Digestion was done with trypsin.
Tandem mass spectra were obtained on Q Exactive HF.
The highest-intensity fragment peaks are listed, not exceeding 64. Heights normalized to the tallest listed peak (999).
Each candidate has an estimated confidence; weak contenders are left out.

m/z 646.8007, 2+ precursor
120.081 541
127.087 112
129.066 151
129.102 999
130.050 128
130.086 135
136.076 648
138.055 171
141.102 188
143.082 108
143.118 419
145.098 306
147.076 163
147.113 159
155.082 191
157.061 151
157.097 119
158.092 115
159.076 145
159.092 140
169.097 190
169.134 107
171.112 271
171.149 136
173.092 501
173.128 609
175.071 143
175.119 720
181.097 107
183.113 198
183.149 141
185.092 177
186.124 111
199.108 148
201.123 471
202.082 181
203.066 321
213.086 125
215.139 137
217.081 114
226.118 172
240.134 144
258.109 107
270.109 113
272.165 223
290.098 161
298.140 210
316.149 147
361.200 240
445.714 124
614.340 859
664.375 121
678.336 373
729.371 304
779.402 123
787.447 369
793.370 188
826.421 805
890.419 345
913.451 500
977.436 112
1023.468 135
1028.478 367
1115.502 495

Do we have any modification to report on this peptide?
Yes, it is modified: oxidation on M8.

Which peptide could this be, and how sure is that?
ISDSPDGM[+15.9949]IWR, probability 99%

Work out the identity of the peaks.
175.119 [y1], 361.200 [y2], 678.336 [y5], 793.370 [y6], 890.419 [y7], 445.714 [y7++], 977.436 [y8], 201.123 [b2], 316.149 [b3], 158.092 [y1-NH3], 614.340 [y5-CH4SO], 729.371 [y6-CH4SO], 826.421 [y7-CH4SO], 913.451 [y8-CH4SO], 1028.478 [y9-CH4SO], 183.113 [b2-H2O], 298.140 [b3-H2O], 173.128 [a2], 270.109 [int. PDG], 290.098 [int. SDS], 159.092 [W immonium]